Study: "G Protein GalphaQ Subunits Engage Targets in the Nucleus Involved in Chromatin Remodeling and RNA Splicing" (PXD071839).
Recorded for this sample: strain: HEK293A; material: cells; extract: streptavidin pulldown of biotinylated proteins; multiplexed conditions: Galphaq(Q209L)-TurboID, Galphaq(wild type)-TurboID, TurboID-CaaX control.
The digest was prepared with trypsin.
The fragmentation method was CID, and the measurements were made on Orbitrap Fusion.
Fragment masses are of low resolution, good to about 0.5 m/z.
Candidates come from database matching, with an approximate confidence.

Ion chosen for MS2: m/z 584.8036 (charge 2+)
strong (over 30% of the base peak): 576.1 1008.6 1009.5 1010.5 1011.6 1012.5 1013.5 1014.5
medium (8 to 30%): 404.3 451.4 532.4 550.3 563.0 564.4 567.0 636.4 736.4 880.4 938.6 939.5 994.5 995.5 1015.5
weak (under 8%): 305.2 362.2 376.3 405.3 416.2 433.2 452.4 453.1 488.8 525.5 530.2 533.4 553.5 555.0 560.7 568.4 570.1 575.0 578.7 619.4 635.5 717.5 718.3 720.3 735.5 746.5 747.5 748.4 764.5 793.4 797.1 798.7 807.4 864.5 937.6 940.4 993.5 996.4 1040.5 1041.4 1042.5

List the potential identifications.
(+304.21)-GSTWGSGGR - near certain

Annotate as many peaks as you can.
{"b1": 362.2, "y4": 376.3, "y8^2": 404.3, "y5-17": 416.2, "y5": 433.2, "b3-18": 532.4, "b3": 550.3, "precursor-18^2": 576.1, "y6": 619.4, "b4-18": 718.3, "y7": 720.3, "b4": 736.4, "b5": 793.4, "y8": 807.4, "b6": 880.4, "b7": 937.6, "b8": 994.5}

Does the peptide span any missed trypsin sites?
No missed sites.

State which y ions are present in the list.
y4, y5, y6, y7 and y8.

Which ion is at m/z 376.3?
Ion: y4. m/z: 376.3. Corresponds to the last 4 residues (SGGR), charge 1+.

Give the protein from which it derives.
Keratin, type II cytoskeletal 78 (KRT78, Q8N1N4), residues 53 to 61.